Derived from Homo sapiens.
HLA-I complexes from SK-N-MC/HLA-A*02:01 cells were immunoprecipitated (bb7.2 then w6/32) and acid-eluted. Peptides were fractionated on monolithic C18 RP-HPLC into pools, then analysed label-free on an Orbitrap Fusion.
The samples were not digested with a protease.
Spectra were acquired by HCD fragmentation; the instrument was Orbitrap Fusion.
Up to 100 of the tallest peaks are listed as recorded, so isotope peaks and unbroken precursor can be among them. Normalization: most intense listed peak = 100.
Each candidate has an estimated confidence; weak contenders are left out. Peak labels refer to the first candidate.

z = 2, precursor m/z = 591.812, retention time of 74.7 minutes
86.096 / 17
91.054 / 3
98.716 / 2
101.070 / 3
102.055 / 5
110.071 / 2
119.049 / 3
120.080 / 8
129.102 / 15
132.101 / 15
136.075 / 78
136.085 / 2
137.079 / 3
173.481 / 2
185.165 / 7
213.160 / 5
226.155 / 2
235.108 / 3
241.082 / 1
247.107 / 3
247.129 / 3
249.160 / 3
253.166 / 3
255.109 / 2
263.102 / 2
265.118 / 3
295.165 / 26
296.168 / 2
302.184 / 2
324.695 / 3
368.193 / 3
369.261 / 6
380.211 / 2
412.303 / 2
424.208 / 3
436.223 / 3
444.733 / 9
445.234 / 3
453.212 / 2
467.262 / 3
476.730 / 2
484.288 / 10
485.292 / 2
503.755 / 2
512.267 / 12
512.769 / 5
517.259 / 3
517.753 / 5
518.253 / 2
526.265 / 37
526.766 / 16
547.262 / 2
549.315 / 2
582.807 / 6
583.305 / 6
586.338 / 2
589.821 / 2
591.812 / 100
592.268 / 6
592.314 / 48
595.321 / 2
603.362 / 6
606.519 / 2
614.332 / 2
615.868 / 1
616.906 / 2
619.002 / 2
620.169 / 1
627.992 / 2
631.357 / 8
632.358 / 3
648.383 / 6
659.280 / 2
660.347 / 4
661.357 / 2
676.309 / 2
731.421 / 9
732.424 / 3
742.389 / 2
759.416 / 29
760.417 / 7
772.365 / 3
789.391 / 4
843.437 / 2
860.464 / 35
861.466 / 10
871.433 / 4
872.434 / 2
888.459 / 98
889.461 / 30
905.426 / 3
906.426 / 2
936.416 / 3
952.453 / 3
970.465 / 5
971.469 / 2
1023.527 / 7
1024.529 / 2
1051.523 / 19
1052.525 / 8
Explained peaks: 132.10 y1, 295.17 y2, 424.21 y3, 970.47 y7, 213.16 b2, 369.26 b3, 484.29 b4, 631.36 b5, 759.42 b6, 380.21 b6 2+, 888.46 b7, 444.73 b7 2+, 1051.52 b8, 526.27 b8 2+, 952.45 y7-H2O, 476.73 y7-H2O 2+, 467.26 b4-NH3, 614.33 b5-NH3, 742.39 b6-NH3, 871.43 b7-NH3, 436.22 b7-NH3 2+, 517.26 b8-H2O 2+, 517.75 b8-NH3 2+, 185.17 a2, 603.36 a5, 731.42 a6, 860.46 a7, 1023.53 a8, 582.81 precursor-H2O 2+, 591.81 precursor 2+, 235.11 internal DF-CO, 263.10 internal DF, 547.26 internal RDFQ, 86.10 imm L/I, 101.07 imm Q, 102.06 imm E, 120.08 imm F, 136.08 imm Y, 137.08 imm Y iso1, 296.17 y2 iso1, 445.23 b7 2+ iso1, 485.29 b4 iso1, 518.25 b8-NH3 2+ iso1, 526.77 b8 2+ iso1, 583.31 precursor-H2O 2+ iso1, 592.31 precursor 2+ iso1, 632.36 b5 iso1, 732.42 a6 iso1, 760.42 b6 iso1, 861.47 a7 iso1, 872.43 b7-NH3 iso1, 889.46 b7 iso1, 971.47 y7 iso1, 1024.53 a8 iso1, 1052.53 b8 iso1
Potential peptides:
* VLRDFQEYL, almost certain
Elemental formula: C55H83N13O16
Theoretical neutral mass: 1181.6081 Da
Intensity explained: 84%
Cleavages seen: 7 of 8
Source protein: Nesprin-2 (SYNE2, Q8WXH0)
Position in protein: 2521-2529
Species: Homo sapiens
Neutral mass: 1181.609 Da